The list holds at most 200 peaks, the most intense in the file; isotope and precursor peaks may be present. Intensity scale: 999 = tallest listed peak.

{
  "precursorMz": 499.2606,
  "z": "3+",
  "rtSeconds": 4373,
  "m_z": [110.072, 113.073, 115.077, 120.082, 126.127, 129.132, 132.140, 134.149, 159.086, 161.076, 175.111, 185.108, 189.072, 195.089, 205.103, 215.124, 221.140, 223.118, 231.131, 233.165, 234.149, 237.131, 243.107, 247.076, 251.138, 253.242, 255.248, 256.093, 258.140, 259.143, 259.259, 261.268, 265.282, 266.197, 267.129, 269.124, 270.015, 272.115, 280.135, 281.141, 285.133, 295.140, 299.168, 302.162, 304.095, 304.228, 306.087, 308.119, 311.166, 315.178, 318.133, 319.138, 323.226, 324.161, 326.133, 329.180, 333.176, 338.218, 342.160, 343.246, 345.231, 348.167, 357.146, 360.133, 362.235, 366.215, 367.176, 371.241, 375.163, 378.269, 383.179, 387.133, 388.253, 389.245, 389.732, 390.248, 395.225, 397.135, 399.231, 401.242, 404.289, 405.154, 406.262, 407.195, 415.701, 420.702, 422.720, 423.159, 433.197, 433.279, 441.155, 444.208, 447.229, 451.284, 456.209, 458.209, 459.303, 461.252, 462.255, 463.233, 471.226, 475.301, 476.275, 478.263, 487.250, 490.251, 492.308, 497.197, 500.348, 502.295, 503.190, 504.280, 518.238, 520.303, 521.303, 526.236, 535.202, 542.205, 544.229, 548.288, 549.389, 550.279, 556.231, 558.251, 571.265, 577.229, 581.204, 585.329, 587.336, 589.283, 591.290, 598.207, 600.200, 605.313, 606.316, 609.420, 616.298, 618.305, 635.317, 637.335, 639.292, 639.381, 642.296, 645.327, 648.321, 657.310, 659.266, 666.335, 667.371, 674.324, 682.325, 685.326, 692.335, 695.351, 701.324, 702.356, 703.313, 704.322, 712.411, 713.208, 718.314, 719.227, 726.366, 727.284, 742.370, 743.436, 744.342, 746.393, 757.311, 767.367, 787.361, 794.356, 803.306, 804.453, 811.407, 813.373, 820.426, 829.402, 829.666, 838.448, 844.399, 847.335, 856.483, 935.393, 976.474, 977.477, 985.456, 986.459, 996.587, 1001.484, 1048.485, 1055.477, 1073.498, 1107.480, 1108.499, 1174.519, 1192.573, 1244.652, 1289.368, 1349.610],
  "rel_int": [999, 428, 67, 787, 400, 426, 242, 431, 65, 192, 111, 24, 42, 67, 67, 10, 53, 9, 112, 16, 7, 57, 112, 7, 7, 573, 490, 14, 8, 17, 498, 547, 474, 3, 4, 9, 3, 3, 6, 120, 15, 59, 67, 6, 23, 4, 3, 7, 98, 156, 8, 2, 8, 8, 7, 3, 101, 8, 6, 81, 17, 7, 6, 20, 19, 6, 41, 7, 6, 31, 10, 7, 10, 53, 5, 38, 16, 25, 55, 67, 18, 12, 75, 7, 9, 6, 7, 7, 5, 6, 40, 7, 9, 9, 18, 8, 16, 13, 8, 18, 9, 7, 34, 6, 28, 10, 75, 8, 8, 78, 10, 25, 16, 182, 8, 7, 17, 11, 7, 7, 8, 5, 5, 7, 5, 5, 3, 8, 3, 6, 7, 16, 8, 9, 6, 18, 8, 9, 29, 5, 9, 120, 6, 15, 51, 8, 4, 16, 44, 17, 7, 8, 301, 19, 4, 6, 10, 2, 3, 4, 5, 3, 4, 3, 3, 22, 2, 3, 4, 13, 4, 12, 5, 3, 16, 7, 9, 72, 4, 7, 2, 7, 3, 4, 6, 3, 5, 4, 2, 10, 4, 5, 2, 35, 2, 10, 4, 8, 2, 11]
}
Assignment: (+304.21)-TNFHGMDLTR [strong, 90%]
Modified residues: a TMTpro tag on the N-terminus
Molecular formula: C58[13C]7H103N17[15N]2O19S
Monoisotopic mass: 1494.7574 Da
Share of listed intensity explained: 43%
Protein's organism: Cricetulus griseus
Observed mass: 1494.760 Da
Termini: one end was not made by the enzyme
Order not shown by the fragments: L8-R10
Assigned peaks:
110.072  imm(H)
120.082  imm(F)
126.127  reporter ion
129.132  reporter ion
132.140  reporter ion
134.149  reporter ion
259.143  y2-NH3
304.095  int. GMD
371.241  y3-H2O
378.269  a1
389.245  y3
406.262  b1
422.720  b5-NH3++
441.155  int. HGMD
487.250  y4-NH3
492.308  a2
502.295  b2-H2O
504.280  y4
520.303  b2
521.303  b2 isotope
635.317  y5
639.381  a3
667.371  b3
674.324  y6-H2O
692.335  y6
829.402  y7
976.474  y8
977.477  y8 isotope
1073.498  y9-NH3

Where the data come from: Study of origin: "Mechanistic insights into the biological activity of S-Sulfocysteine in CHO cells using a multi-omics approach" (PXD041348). The sample material stems from Cricetulus griseus. Sample details: run type: fraction series; strain: CHO-K1 GS; material: cells; extract: tryptic peptides, high pH reversed-phase fraction; fraction: fraction 3. Proteolysis was carried out with trypsin. These spectra were measured on timsTOF Pro.